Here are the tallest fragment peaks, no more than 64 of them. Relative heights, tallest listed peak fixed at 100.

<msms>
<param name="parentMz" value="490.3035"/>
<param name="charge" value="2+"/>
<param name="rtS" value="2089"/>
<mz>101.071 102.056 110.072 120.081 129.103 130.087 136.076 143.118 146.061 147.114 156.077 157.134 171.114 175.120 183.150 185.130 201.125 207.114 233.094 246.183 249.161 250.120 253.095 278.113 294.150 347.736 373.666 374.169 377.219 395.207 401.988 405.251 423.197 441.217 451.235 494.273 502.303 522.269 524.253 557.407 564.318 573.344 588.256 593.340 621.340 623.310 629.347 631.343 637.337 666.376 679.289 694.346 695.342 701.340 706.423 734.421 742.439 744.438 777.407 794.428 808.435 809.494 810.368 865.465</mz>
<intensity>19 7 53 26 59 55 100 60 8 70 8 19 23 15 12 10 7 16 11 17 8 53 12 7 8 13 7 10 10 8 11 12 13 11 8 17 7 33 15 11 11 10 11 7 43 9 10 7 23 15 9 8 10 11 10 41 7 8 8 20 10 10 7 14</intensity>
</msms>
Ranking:
1. GLDHVVLVK [0.99]
Mods: none
Chemical formula: C45H78N12O12
Share of listed intensity explained: 47%
Bond coverage: 7 of 8
Source protein: Probable 2-methylcitrate dehydratase (PDH1, Q12428)
Position in protein: 196-204
Taxon: Saccharomyces cerevisiae
Specificity: one end was not made by the enzyme
Order not fixed by the main ion series: G1-L2
Labelled peaks: immonium H (110.072); y1-H2O (129.103); y1-NH3 (130.087); a2 (143.118); y1 (147.114); b2 (171.114); y2 (246.183); y6 2+ (347.736); a4 (395.207); y7 2+ (405.251); b4 (423.197); int(DHVV) (451.235); a5 (494.273); b5 (522.269); y5 (557.407); a6 (593.340); b6 (621.340); b7 (734.421); y7 (809.494)

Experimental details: Sample origin: Saccharomyces cerevisiae. Sample details: material: mitochondria; genotype: fmp40 deletion; method: Orbitrap Exploris 480, DDA positive mode. Cleavage enzyme: trypsin. Peptides were fragmented with HCD.